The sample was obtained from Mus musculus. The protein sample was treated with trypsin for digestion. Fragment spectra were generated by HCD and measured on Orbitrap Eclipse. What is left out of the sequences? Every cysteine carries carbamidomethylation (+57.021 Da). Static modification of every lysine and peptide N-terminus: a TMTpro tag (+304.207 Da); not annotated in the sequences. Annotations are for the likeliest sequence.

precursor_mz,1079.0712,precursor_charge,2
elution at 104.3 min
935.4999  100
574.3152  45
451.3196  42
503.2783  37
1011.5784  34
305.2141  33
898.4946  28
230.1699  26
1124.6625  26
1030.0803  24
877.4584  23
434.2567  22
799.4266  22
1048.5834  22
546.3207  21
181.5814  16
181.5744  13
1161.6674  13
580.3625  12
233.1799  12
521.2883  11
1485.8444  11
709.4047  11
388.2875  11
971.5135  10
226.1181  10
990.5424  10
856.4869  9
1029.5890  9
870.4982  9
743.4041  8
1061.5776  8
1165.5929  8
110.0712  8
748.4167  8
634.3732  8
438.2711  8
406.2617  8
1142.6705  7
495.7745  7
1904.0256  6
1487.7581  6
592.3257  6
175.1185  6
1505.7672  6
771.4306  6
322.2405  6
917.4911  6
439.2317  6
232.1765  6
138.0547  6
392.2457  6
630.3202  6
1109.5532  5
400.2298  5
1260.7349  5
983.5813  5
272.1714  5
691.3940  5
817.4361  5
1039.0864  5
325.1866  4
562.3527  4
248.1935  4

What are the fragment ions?
935.50	y5
574.32	b3-H3PO4
451.32	y1
503.28	b2-H3PO4
1011.58	b7-H3PO4
305.21	intact tag
898.49	b6-H3PO4
1124.66	b8-H3PO4
1030.08	p-H3PO4++
434.26	b1
799.43	b5-H3PO4
1048.58	y6
1161.67	y7
580.36	y2
1485.84	y10
709.40	y3
226.12	internal PQ
438.27	internal PQVL
406.26	a1
917.49	y5-H2O
1109.55	b7
1260.73	y8
691.39	y3-H2O
325.19	internal PQV
562.35	y2-H2O

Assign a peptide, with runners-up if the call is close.
ES[+79.9663]APQVLLPEEEK (0.99)

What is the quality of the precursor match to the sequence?
We calculate m/z 1079.0704, so the error is +0.7 ppm.